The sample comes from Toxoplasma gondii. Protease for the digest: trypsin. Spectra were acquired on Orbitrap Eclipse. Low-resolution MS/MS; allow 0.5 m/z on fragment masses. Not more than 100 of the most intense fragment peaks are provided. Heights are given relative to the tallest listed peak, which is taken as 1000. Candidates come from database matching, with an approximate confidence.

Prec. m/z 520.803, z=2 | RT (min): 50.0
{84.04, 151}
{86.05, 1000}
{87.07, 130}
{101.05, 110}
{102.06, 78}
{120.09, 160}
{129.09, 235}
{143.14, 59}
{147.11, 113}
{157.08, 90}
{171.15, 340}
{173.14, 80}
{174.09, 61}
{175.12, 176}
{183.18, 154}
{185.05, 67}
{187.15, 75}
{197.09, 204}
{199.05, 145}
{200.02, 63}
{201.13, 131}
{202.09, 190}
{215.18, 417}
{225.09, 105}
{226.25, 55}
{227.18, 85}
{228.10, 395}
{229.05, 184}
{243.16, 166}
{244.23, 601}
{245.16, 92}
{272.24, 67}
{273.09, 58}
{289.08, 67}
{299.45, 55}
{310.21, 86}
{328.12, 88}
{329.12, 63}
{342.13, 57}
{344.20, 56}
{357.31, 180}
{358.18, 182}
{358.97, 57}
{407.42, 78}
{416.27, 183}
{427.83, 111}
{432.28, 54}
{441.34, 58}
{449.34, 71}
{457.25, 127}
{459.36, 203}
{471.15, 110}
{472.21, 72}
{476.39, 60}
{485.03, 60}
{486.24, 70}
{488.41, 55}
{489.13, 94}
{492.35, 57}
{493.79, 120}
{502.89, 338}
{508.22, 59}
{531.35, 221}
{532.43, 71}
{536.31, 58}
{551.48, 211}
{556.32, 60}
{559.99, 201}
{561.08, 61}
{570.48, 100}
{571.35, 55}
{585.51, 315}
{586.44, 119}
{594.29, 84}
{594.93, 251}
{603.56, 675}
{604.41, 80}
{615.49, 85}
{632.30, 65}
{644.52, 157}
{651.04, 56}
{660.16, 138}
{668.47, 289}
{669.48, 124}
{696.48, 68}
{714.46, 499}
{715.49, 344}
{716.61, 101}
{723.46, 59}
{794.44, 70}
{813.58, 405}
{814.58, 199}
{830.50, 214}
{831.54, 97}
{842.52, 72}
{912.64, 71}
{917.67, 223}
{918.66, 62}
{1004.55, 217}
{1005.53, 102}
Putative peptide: GAVVEVEIPK (prob. 99%)
Source protein: Serine/threonine-protein phosphatase (TGME49_251850, S8GAA8)
Position in protein: 259-268
Organism: Toxoplasma gondii
Precursor neutral mass: 1039.591 Da
Order not shown by the fragments: none
Fragment ions:
imm(L/I): 86.05
y2: 244.23
y6: 714.46
y7: 813.58
b3: 228.10
y5: 585.51
b2: 129.09
y7 13C: 814.58
y3: 357.31
y5 13C: 586.44
y1: 147.11
a2: 101.05
y2-NH3: 227.18
y7^2: 407.42
y8: 912.64
y4: 486.24
y6-H2O: 696.48
y9^2: 492.35